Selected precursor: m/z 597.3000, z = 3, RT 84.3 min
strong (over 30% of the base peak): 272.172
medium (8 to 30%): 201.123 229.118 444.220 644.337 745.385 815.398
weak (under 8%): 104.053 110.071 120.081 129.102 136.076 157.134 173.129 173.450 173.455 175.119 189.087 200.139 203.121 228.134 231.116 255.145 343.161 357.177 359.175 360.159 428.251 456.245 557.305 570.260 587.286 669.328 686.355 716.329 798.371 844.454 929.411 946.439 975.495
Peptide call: VENLMVEMVTSLGDPR, confident, 99%
Modifications: none; Formula: C75H128N20O26S2; Calculated mass: 1788.8750 Da; Backbone bonds with an ion: 13 of 15; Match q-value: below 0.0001; Protein match: Short chain isoprenyl diphosphate synthase (SMUL_1907, A0AA86AP19); Location: 5-20; Measured neutral mass: 1788.878 Da
Ion assignments: Imm-M (104.053) | y1 (175.119) | internal TS (189.087) | internal NL-CO (200.139) | a2 (201.123) | internal MV-CO (203.121) | internal NL (228.134) | b2 (229.118) | internal MV (231.116) | y2-NH3 (255.145) | y2 (272.172) | b3 (343.161) | internal ENL (357.177) | internal NLM (359.175) | internal MVE (360.159) | a4 (428.251) | y4 (444.220) | b4 (456.245) | y5 (557.305) | b5-NH3 (570.260) | b5 (587.286) | y6 (644.337) | b6-NH3 (669.328) | b6 (686.355) | y7 (745.385) | b7-NH3 (798.371) | b7 (815.398) | y8 (844.454) | b8-NH3 (929.411) | b8 (946.439) | y9 (975.495)

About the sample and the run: Species in the dataset: Sulfurospirillum multivorans and Sulfurospirillum cavolei NBRC 109482. Conditions of this sample: material: cells; extract: crude extract, short SDS gel cleanup. Enzyme: trypsin. The instrument was Orbitrap Fusion, and the fragmentation method was HCD.